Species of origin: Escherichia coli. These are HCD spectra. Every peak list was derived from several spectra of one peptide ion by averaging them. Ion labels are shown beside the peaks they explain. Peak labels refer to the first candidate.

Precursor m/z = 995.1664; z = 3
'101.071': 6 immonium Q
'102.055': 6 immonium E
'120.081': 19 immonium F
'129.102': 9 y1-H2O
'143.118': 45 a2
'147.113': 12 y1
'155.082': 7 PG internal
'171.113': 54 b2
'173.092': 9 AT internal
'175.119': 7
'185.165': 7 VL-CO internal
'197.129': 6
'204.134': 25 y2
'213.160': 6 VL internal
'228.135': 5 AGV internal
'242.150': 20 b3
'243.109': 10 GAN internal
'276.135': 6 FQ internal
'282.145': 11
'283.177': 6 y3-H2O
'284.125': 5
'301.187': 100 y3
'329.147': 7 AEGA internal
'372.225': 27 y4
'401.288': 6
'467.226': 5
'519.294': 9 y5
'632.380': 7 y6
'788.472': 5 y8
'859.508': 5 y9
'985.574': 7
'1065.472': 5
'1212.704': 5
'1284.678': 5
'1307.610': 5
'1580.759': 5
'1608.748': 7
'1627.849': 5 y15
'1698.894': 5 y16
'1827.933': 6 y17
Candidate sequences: {"AVAEGANMPTTIEATELFQQAGVLFAPGK with a sodium ion in place of a proton (+21.982 Da); the site is not settled": 0.99}
Protein: NADP-specific glutamate dehydrogenase (gdhA, P00370); Organism: Escherichia coli